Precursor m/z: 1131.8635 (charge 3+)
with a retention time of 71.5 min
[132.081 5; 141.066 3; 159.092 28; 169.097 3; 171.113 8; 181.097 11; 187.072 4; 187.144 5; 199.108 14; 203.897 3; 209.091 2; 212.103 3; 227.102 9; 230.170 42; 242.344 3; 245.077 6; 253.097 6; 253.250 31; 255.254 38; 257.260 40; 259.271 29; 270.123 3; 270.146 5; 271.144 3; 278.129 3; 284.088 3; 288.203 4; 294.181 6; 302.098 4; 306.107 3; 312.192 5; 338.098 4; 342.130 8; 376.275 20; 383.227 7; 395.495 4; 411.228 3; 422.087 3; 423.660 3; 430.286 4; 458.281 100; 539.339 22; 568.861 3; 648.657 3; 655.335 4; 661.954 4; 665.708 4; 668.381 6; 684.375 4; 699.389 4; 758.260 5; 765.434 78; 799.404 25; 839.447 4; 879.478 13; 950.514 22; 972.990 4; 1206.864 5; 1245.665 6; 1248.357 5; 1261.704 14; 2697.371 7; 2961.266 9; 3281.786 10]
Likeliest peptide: [+229.1629]-K[+100.0160]PEDWDDEEDGEWTAPTIANPEYK[+229.1629]
ID confidence: 40%
Other possibilities: another sequence or form 60%
Neutral mass: 3392.569 Da
Identified fragments: 159.092 W immonium, 169.097 internal AP, 171.113 internal PT-CO, 181.097 internal PT-H2O, 187.072 internal GE, 199.108 internal PT, 209.091 internal PE-H2O, 212.103 internal NP, 227.102 internal PE, 230.170 cleaved tag, 245.077 internal ED, 270.146 internal TAP, 284.088 internal EDG-H2O, 294.181 internal PTI-H2O, 302.098 internal EDG, 312.192 internal PTI, 342.130 internal PED, 376.275 y1, 383.227 internal APTI, 430.286 a1, 458.281 b1, 539.339 y2, 668.381 y3, 684.375 b3, 758.260 internal PEDWDD, 765.434 y4, 799.404 b4, 879.478 y5, 950.514 y6, 1261.704 y9

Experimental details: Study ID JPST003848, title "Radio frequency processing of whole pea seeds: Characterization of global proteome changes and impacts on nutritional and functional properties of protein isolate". This one is from Lathyrus oleraceus subsp. oleraceus. Conditions of this sample: material: seed protein isolate. Enzymatic digestion was performed using trypsin. The measurements were made on Q Exactive.